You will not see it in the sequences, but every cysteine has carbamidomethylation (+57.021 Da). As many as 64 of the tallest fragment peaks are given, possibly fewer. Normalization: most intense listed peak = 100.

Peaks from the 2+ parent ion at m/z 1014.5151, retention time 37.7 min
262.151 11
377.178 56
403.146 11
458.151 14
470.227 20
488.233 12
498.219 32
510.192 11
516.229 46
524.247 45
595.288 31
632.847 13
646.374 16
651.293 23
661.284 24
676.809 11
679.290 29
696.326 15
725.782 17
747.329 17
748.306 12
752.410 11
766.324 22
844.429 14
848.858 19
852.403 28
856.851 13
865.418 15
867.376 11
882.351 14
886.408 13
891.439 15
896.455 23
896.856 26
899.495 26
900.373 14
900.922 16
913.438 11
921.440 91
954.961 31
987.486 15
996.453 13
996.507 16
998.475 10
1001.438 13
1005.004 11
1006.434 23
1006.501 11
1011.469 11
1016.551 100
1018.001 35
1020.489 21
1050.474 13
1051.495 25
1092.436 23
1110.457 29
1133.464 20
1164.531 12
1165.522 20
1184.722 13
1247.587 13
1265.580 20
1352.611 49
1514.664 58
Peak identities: y6 = 646.374 | b8 = 913.438 | y9 = 987.486
Peptide candidates:
1. GTHFEIEVKPEDSVVDVK (possible)
Observed mass: 2027.016 Da

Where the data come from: Material from Arabidopsis thaliana was analysed. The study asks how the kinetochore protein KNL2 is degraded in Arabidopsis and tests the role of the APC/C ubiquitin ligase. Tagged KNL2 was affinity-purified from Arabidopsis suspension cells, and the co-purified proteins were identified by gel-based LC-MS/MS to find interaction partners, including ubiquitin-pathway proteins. The protein sample was treated with trypsin for digestion. The instrument in this experiment was maXis.